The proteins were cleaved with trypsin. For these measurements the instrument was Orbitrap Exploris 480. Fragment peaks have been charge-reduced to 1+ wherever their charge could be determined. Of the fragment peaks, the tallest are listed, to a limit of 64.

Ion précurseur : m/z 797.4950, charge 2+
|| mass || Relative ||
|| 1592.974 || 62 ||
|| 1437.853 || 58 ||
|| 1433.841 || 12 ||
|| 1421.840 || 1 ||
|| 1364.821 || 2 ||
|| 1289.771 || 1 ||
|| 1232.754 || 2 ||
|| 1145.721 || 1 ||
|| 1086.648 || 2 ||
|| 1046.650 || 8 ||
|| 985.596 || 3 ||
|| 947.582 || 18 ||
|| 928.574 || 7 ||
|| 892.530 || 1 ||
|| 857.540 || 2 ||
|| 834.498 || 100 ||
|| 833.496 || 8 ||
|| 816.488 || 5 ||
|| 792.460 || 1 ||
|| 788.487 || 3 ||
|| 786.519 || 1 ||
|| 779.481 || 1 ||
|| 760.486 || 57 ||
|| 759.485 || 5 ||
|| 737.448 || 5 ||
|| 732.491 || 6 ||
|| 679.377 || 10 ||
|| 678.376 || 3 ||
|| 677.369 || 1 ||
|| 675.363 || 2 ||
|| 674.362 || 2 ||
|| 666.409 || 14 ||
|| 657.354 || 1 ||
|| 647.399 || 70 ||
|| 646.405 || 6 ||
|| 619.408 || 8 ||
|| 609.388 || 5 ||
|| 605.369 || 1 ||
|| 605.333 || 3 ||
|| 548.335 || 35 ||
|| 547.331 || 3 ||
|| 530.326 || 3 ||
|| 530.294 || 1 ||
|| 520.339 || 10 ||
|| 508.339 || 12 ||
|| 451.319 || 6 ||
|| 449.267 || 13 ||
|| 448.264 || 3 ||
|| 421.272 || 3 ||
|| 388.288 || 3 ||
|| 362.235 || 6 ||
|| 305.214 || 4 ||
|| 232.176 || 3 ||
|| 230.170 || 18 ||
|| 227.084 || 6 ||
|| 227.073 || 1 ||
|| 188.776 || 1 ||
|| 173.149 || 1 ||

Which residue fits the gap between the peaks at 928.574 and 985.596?
A difference of 57.022 is observed; it matches glycine (G), residue mass 57.021.

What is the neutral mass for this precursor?
Taking the proton mass 1.00728 off the m/z and then multiplying by 2 gives 1592.975 Da.

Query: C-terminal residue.
Lysine (K).

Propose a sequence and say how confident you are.
  [TMTpro]-GSVVLPAGTGK[TMTpro], probability 0.99

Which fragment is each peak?
* 834.498 = y6
* 647.399 = b4
* 760.486 = b5
* 548.335 = b3
* 947.582 = y7
* 666.409 = y4
* 449.267 = b2
* 508.339 = y2
* 520.339 = a3
* 619.408 = a4
* 1046.650 = y8
* 928.574 = b7
* 451.319 = y1
* 362.235 = b1
* 732.491 = a5
* 609.388 = y3
* 737.448 = y5
* 816.488 = y6-H2O
* 305.214 = cleaved tag
* 530.326 = b3-H2O
* 985.596 = b8
* 788.487 = p-H2O++
* 421.272 = a2
* 1232.754 = y10
* 1086.648 = b9
* 857.540 = b6
* 1145.721 = y9

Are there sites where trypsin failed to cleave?
Count: 0.